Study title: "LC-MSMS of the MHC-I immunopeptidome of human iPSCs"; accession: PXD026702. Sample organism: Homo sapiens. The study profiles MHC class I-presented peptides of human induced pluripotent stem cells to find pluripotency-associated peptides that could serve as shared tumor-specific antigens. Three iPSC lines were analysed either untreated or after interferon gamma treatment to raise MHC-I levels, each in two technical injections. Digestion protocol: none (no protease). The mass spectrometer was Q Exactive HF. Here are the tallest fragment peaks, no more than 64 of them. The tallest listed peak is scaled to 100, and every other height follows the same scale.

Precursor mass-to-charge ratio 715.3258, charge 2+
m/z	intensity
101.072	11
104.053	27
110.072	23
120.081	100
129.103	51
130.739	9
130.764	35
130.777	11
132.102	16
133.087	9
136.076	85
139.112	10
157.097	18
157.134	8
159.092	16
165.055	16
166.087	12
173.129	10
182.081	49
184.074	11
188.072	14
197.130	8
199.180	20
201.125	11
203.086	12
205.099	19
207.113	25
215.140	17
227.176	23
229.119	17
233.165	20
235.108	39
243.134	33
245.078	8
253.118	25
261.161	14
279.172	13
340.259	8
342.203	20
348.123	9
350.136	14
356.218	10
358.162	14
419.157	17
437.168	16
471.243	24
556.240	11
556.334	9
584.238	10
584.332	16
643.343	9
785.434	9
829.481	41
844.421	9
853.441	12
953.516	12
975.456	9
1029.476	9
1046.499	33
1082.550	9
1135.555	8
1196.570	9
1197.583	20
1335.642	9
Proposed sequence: FLADPVSNMAMAY (near certain)
Modified residues: none
Chemical formula: C64H96N14O19S2
Monoisotopic mass: 1428.6418 Da
Precursor mass error: -3.3 ppm
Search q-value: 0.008
Source protein: Protein YIF1B (YIF1B, Q5BJH7)
Taxon: Homo sapiens
Precursor neutral mass: 1428.637 Da
Residues whose order the peaks leave open: F1-L2, A3-V6, S7-N8
Peak annotations: 182.081 = y1+ +Y, 253.118 = y2+ +A, 261.161 = b2+ +FL, 643.343 = b6+, 844.421 = b8+ +SN, 975.456 = b9+ +M, 1046.499 = b10+ +A, 235.108 = y2-H2O+, 1029.476 = b10-NH3+, 233.165 = a2+, 104.053 = Imm-M, 120.081 = Imm-F, 136.076 = Imm-Y